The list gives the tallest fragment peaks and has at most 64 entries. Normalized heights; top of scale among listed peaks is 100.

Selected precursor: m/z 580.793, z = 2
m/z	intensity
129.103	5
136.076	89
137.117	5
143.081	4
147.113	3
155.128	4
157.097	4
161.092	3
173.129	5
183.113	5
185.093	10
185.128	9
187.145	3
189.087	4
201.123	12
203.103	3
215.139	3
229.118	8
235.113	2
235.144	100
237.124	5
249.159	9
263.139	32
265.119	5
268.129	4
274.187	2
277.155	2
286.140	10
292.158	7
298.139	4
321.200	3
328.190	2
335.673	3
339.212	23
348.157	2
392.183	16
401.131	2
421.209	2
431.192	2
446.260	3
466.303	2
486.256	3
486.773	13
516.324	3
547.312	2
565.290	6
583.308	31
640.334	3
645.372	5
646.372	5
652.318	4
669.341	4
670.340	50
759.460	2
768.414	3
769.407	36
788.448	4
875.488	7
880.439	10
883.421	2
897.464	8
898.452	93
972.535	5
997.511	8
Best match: YVEVSPATER[Label:13C(6)15N(4)]
Certainty: near certain
Other candidates: none
Mods: a heavy SILAC label on R10
Elemental formula: C44[13C]6H79N9[15N]4O18
Calculated monoisotopic mass: 1159.5749 Da
Cleavages seen: 7 of 9
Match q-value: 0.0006
Protein match: RNA-binding protein 12 (RBM12, Q9NTZ6)
Stretches of unproven order: A7-E9
Marked peaks:
129.103	5	unassigned
136.076	89	Imm-Y
137.117	5	unassigned
143.081	4	unassigned
147.113	3	unassigned
155.128	4	unassigned
157.097	4	SP-CO internal
161.092	3	unassigned
173.129	5	unassigned
183.113	5	unassigned
185.093	10	SP internal
185.128	9	y1
187.145	3	unassigned
189.087	4	unassigned
201.123	12	VE-CO internal
203.103	3	unassigned
215.139	3	unassigned
229.118	8	VE internal
235.113	2	unassigned
235.144	100	a2
237.124	5	unassigned
249.159	9	unassigned
263.139	32	b2
265.119	5	unassigned
268.129	4	unassigned
274.187	2	unassigned
277.155	2	unassigned
286.140	10	unassigned
292.158	7	y5++
298.139	4	unassigned
321.200	3	unassigned
328.190	2	unassigned
335.673	3	y6++
339.212	23	unassigned
348.157	2	unassigned
392.183	16	b3
401.131	2	unassigned
421.209	2	unassigned
431.192	2	unassigned
446.260	3	unassigned
466.303	2	unassigned
486.256	3	y4
486.773	13	unassigned
516.324	3	unassigned
547.312	2	unassigned
565.290	6	unassigned
583.308	31	y5
640.334	3	unassigned
645.372	5	unassigned
646.372	5	unassigned
652.318	4	unassigned
669.341	4	unassigned
670.340	50	y6
759.460	2	unassigned
768.414	3	unassigned
769.407	36	y7
788.448	4	unassigned
875.488	7	unassigned
880.439	10	y8-H2O
883.421	2	unassigned
897.464	8	unassigned
898.452	93	y8
972.535	5	unassigned
997.511	8	y9

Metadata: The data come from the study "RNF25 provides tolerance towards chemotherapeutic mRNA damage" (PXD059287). The origin of the sample is Homo sapiens. Sample conditions: strain: HAP1; material: cells; dose: 5 µM; time: 4 hours; extract: diGly (ubiquitin remnant) peptide enrichment. Peptides were generated by digestion with trypsin. Acquired on Q Exactive Plus with HCD.